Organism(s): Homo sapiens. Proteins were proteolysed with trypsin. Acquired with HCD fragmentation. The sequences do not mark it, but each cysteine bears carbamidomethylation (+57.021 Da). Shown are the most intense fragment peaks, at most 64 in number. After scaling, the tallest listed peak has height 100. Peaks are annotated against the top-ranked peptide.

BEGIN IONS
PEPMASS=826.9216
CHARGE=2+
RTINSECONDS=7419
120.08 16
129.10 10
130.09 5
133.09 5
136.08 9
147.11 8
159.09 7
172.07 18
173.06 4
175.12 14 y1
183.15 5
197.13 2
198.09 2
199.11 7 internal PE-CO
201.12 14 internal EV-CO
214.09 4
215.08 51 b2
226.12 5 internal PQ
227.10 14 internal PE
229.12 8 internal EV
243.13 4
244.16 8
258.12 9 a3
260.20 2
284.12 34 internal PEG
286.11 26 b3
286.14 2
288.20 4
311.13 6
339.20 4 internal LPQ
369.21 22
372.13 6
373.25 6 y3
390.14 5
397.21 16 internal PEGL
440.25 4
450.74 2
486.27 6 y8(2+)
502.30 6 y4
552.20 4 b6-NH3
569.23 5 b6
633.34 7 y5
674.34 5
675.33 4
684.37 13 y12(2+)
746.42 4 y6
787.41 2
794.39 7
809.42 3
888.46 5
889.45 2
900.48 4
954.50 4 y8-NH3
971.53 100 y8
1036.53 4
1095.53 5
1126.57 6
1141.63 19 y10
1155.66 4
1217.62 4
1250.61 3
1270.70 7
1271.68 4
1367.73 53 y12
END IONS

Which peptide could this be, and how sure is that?
(+43.01)-GNAPEGLPQLMEVVR
Match confidence: firm

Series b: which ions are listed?
b2, b3 and b6.

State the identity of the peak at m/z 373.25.
What appears at m/z 373.25 is y3, namely the last 3 residues (VVR), charge 1+.

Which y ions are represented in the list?
y1, y3, y4, y5, y6, y8, y10 and y12.

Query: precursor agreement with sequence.
By calculation the m/z is 826.9249, which means an error of -4.0 ppm.